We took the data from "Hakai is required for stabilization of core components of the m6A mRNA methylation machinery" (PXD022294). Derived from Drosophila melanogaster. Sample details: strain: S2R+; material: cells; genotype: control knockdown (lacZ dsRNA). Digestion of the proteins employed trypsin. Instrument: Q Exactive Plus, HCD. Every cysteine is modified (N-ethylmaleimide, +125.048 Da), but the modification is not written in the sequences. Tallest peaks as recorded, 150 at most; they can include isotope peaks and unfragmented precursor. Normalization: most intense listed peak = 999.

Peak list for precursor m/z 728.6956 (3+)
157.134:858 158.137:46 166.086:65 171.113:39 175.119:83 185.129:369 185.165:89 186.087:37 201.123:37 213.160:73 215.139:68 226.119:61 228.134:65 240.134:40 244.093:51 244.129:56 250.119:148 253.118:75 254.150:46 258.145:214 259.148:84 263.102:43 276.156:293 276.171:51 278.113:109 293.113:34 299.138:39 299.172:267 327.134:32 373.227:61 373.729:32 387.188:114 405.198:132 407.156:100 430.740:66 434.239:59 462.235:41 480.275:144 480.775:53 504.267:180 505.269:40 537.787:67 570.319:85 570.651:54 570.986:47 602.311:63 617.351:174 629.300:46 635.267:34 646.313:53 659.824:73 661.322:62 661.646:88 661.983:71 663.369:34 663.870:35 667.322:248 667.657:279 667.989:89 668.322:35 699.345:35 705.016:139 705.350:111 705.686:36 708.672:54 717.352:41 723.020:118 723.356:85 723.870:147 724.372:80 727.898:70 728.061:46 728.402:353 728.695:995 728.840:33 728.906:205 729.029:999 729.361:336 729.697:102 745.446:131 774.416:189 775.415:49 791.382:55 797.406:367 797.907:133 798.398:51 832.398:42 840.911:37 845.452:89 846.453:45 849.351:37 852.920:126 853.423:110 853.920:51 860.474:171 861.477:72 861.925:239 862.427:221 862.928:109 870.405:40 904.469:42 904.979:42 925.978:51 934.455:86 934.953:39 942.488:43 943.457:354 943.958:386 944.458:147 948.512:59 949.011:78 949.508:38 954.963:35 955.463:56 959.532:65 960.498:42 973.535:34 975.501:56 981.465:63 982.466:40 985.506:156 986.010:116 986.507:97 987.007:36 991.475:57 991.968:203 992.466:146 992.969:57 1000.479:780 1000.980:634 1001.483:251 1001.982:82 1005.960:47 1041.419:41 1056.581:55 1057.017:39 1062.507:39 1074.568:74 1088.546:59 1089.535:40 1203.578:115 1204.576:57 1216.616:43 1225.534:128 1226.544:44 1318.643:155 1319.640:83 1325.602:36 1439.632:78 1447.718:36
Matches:
1. ALNYEFKDEDVDKIVEEK	0.99
Calculated monoisotopic mass: 2183.0634 Da | Error: +0.7 ppm | Bonds covered: 16 of 17 | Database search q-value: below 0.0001 | Observed mass: 2183.065 Da | Order not shown by the fragments: E17-K18
Assigned peaks: 276.16 [y2]; 405.20 [y3]; 504.27 [y4]; 617.35 [y5]; 745.45 [y6]; 373.23 [y6 2+]; 860.47 [y7]; 430.74 [y7 2+]; 480.28 [y8 2+]; 1074.57 [y9]; 537.79 [y9 2+]; 602.31 [y10 2+]; 1318.64 [y11]; 659.82 [y11 2+]; 723.87 [y12 2+]; 797.41 [y13 2+]; 861.93 [y14 2+]; 943.46 [y15 2+]; 1000.48 [y16 2+]; 667.32 [y16 3+]; 1057.02 [y17 2+]; 705.02 [y17 3+]; 185.13 [b2]; 299.17 [b3]; 462.24 [b4]; 981.47 [b8]; 1225.53 [b10]; 1439.63 [b12]; 840.91 [b14 2+]; 954.96 [b16 2+]; 258.15 [y2-H2O]; 387.19 [y3-H2O]; 852.92 [y14-H2O 2+]; 934.46 [y15-H2O 2+]; 991.48 [y16-H2O 2+]; 991.97 [y16-NH3 2+]; 832.40 [b14-NH3 2+]; 157.13 [a2]; 434.24 [a4]; 723.02 [p-NH3 3+]; 728.70 [p 3+]; 185.17 [int. IV-CO]; 213.16 [int. IV]; 228.13 [int. LN]; 244.13 [int. KD]; 250.12 [int. NY-CO]; 276.17 [int. FK]; 278.11 [int. NY]; 293.11 [int. YE]; 407.16 [int. NYE]; 158.14 [a2 13C]; 259.15 [y2-H2O 13C]; 373.73 [y6 2+ 13C]; 480.78 [y8 2+ 13C]; 505.27 [y4 13C]; 667.66 [y16 3+ 13C]; 667.99 [y16 3+ 13C2]; 668.32 [y16 3+ 13C3]; 705.35 [y17 3+ 13C]; 705.69 [y17 3+ 13C2]; 723.36 [p-NH3 3+ 13C]; 724.37 [y12 2+ 13C]; 729.03 [p 3+ 13C]; 729.36 [p 3+ 13C2]; 729.70 [p 3+ 13C3]; 797.91 [y13 2+ 13C]; 853.42 [y14-H2O 2+ 13C]; 853.92 [y14-H2O 2+ 13C2]; 861.48 [y7 13C]; 862.43 [y14 2+ 13C]; 862.93 [y14 2+ 13C2]; 934.95 [y15-H2O 2+ 13C]; 943.96 [y15 2+ 13C]; 944.46 [y15 2+ 13C2]; 955.46 [b16 2+ 13C]; 982.47 [b8 13C]; 992.47 [y16-NH3 2+ 13C]; 992.97 [y16-NH3 2+ 13C2]; 1000.98 [y16 2+ 13C]; 1001.48 [y16 2+ 13C2]; 1001.98 [y16 2+ 13C3]; 1226.54 [b10 13C]; 1319.64 [y11 13C]